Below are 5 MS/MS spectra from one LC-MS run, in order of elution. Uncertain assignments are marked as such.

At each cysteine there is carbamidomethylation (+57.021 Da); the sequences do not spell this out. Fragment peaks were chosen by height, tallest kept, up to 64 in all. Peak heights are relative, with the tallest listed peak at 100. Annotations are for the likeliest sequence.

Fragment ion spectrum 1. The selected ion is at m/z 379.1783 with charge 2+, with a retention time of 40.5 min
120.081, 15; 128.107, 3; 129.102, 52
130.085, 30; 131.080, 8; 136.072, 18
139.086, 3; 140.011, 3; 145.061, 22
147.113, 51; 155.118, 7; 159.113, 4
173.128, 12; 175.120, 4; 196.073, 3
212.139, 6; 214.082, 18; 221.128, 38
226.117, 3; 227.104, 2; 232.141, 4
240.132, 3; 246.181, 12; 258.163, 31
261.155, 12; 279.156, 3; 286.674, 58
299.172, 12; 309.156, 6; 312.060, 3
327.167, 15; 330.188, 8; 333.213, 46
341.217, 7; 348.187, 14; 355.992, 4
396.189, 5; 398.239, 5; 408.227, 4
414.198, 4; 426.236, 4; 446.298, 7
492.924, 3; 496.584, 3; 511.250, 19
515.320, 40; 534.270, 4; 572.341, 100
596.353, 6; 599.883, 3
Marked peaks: 147.113 (y1); 246.181 (y2); 333.213 (y3); 446.298 (y4); 145.061 (b2); 312.060 (b3); 129.102 (y1-H2O); 130.085 (y1-NH3); 515.320 (y5-H3PO4); 258.163 (y5-H3PO4++); 572.341 (y6-H3PO4); 286.674 (y6-H3PO4++); 214.082 (b3-H3PO4); 327.167 (b4-H3PO4); 414.198 (b5-H3PO4); 330.188 (precursor-H3PO4++)
Proposed peptides:
#1 SGS(ph)ISVK: probable, 95%
Calculated monoisotopic mass: 756.3419 Da; Protein match: Arginine/serine-rich protein PNISR (PNISR, Q8TF01); Observed mass: 756.342 Da

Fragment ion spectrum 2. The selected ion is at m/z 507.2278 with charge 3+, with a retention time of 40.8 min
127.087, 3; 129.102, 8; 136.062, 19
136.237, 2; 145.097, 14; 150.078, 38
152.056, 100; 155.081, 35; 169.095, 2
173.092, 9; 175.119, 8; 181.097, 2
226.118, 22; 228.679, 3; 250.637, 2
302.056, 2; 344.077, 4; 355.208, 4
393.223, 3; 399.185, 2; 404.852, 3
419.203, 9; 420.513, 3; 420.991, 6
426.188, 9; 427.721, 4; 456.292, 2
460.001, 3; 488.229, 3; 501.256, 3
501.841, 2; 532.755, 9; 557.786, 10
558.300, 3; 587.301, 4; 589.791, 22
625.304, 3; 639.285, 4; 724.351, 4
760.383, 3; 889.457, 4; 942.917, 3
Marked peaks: no ion series assigned
Proposed peptides: unidentified
Observed mass: 1518.662 Da

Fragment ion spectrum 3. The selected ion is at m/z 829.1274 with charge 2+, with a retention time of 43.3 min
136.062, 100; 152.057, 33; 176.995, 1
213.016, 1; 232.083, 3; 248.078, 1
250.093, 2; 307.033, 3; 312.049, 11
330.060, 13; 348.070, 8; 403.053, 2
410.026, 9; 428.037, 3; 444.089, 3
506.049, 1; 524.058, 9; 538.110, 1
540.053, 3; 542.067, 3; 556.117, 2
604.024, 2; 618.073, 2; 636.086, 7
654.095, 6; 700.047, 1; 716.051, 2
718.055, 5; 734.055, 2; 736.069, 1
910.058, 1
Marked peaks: no ion series assigned
Proposed peptides: not identified
Observed mass: 1656.240 Da

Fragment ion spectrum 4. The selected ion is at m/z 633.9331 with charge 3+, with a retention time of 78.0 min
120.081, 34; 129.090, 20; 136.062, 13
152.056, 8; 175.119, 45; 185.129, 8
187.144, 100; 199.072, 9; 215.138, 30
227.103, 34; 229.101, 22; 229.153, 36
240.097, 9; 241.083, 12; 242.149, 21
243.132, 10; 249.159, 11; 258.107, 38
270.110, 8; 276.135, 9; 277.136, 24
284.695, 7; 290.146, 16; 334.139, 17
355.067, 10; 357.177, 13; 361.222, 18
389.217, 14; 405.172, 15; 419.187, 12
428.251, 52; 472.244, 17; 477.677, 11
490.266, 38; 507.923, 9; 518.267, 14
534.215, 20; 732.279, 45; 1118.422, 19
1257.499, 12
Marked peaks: 175.119 (y1); 290.146 (y2); 419.187 (y3); 534.215 (y4); 215.138 (b2); 472.244 (b4); 732.279 (y6-H3PO4); 1118.422 (y9-H3PO4); 187.144 (a2); 357.177 (internal QEV)
Proposed peptides:
#1 TIQEVLEEQS(ph)EDEDR: secure, 99%
Calculated monoisotopic mass: 1898.7783 Da; Protein match: DNA ligase 1 (LIG1, P18858); Observed mass: 1898.777 Da

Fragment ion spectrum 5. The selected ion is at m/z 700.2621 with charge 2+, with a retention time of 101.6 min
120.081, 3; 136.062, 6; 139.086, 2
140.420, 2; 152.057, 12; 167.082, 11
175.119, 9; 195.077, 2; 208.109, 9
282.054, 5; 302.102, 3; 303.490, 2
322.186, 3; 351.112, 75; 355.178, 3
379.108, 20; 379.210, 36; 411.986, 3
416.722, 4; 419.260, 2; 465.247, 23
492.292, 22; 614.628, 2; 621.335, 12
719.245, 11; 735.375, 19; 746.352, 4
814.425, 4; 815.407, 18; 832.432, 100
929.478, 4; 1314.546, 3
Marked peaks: no ion series assigned
Proposed peptides: not identified
Observed mass: 1398.510 Da

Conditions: The sample originates from Homo sapiens. Conditions of this sample: strain: Nalm-6; material: leukaemia cells isolated from co-culture; health: acute lymphoblastic leukaemia; medium: RPMI 1640 with 10% FBS; extract: phosphopeptides (TiO2 enrichment). Enzymatic digestion was performed using trypsin. Spectrometer: Q Exactive.